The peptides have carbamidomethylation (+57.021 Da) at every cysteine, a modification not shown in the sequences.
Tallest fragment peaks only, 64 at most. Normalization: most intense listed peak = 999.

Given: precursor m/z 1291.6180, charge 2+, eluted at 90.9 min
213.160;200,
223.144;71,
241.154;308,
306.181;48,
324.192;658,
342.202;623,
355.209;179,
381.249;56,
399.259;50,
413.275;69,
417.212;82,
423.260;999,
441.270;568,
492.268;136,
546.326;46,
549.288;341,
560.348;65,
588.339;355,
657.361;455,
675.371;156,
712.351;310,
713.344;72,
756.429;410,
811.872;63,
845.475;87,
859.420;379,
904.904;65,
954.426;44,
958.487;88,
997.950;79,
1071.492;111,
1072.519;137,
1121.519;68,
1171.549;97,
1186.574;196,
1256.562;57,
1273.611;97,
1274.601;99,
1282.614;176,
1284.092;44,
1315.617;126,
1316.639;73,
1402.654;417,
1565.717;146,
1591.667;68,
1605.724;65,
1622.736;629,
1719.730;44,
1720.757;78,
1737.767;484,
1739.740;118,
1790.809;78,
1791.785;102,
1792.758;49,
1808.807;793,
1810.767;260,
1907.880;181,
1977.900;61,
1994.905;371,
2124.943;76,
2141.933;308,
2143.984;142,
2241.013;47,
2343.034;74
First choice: (ac)-VVTVFSVADGYSENNVFYGHHAK
How sure: fairly confident, 90%
Elemental formula: C118H168N30O36
Monoisotopic mass: 2581.2238 Da
Mass error: -0.9 ppm
Cleavages seen: 19 of 22
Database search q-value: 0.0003
From protein: WD repeat-containing protein 1 (Wdr1, O88342)
Location: 512-534
Taxon: Mus musculus
Precursor neutral mass: 2581.221 Da
Order not fixed by the main ion series: V1-V2, H21-K23
Interpreted peaks: y3+ = 355.21; y4+ = 492.27; y5+ = 549.29; y6+ = 712.35; y7+ = 859.42; y8+ = 958.49; y9+ = 1072.52; y10+ = 1186.57; y11+ = 1315.62; y12+ = 1402.65; y13+ = 1565.72; y14+ = 1622.74; y14++ = 811.87; y15+ = 1737.77; y16+ = 1808.81; y16++ = 904.90; y17+ = 1907.88; y17++ = 954.43; y18+ = 1994.91; y18++ = 997.95; y19++ = 1071.49; y20+ = 2241.01; y21++ = 1171.55; b2+ = 241.15; b3+ = 342.20; b4+ = 441.27; b5+ = 588.34; b6+ = 675.37; b8+ = 845.48; y14-NH3+ = 1605.72; y15-H2O+ = 1719.73; y16-H2O+ = 1790.81; y16-NH3+ = 1791.79; y19-NH3+ = 2124.94; b2-H2O+ = 223.14; b3-H2O+ = 324.19; b4-H2O+ = 423.26; b6-H2O+ = 657.36; b7-H2O+ = 756.43; a2+ = 213.16; a4+ = 413.28; a5+ = 560.35; prec-H2O++ = 1282.61

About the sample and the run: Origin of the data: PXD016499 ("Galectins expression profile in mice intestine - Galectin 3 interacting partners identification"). The sample material stems from Mus musculus. Sample details: strain: C57BL/6; material: jejunum enterocytes. Proteins were proteolysed with trypsin. MS2 fragmentation method: HCD.